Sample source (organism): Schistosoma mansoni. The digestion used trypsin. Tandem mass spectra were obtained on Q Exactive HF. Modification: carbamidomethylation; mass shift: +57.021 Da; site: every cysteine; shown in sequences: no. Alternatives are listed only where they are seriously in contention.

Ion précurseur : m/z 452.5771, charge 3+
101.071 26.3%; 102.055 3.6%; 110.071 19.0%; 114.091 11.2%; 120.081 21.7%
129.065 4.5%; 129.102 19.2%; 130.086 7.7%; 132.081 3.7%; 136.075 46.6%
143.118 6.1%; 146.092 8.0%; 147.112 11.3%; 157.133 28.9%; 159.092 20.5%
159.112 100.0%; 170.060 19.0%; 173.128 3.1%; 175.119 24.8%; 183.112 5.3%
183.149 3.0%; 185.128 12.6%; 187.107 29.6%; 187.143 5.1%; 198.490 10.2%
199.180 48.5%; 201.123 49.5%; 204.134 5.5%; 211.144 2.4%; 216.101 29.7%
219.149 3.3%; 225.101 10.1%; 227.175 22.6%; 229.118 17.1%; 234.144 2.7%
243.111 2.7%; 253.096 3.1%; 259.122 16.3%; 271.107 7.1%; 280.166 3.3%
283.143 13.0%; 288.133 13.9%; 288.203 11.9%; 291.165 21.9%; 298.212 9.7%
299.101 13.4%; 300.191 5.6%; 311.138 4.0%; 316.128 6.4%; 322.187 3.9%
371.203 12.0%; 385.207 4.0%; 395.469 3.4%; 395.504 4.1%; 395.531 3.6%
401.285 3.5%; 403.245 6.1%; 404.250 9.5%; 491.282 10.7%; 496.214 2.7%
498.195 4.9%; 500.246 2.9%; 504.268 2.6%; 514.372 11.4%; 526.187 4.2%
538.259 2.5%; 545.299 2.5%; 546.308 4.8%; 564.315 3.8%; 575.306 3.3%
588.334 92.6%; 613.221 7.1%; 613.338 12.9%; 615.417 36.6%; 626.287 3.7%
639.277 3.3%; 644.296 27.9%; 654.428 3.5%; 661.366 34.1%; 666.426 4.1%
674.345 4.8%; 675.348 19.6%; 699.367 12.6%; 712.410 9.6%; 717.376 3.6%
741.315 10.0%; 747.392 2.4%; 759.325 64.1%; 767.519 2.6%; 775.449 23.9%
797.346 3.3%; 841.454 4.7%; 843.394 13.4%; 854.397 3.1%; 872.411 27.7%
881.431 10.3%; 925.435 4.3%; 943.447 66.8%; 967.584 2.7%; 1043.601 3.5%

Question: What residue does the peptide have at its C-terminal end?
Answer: K, that is, lysine.

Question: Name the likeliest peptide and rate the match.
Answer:
1. SVLIAIDGSEHSK | 0.99

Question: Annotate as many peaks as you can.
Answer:
  102.055 immonium E
  110.071 immonium H
  129.102 y1-H2O
  130.086 y1-NH3
  147.112 y1
  159.112 a2
  187.107 b2
  234.144 y2
  298.212 internal LIA
  300.191 b3
  371.203 y3
  500.246 y4
  626.287 y6-H2O
  644.296 y6
  741.315 y7-H2O
  759.325 y7
  854.397 y8-H2O
  872.411 y8
  925.435 y9-H2O
  943.447 y9

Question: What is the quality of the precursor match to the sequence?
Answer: From the calculated m/z, 452.5770, an error of +0.2 ppm follows.

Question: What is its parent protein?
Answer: Usp domain-containing protein (G4V5S2), residues 18 to 30.

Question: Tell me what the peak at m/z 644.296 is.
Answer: The ion observed at m/z 644.296 is y6. It represents the last 6 residues (GSEHSK), charge 1+.

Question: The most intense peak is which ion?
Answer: m/z 159.112 is due to a2, that is, the first 2 residues (SV), charge 1+, minus CO.